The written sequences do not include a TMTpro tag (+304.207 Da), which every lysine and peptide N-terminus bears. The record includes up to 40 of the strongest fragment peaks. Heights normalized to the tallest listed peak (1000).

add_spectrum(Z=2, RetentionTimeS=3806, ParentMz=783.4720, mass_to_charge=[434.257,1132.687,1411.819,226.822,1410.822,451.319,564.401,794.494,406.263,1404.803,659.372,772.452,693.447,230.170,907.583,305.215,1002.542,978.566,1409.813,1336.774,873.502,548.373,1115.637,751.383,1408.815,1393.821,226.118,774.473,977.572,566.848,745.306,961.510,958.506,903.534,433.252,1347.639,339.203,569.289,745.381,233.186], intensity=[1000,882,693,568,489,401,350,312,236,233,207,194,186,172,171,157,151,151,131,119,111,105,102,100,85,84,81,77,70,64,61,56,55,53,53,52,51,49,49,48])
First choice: EPQLTELK [high]
Modifications: only the fixed ones | Precursor error: -1.7 ppm | Cleavages seen: 6 of 7 | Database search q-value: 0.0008
Peak identities:
434.26	b1
1132.69	y7
451.32	y1
564.40	y2
794.49	y4
406.26	a1
659.37	b3
772.45	b4
693.45	y3
907.58	y5
305.22	tag ion
1002.54	b6
873.50	b5
1115.64	b7
226.12	int. PQ
774.47	prec-H2O^2
566.85	y7^2
339.20	int. PQL
569.29	int. PQLTE

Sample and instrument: Digested with trypsin. Instrument used: Orbitrap Fusion Lumos.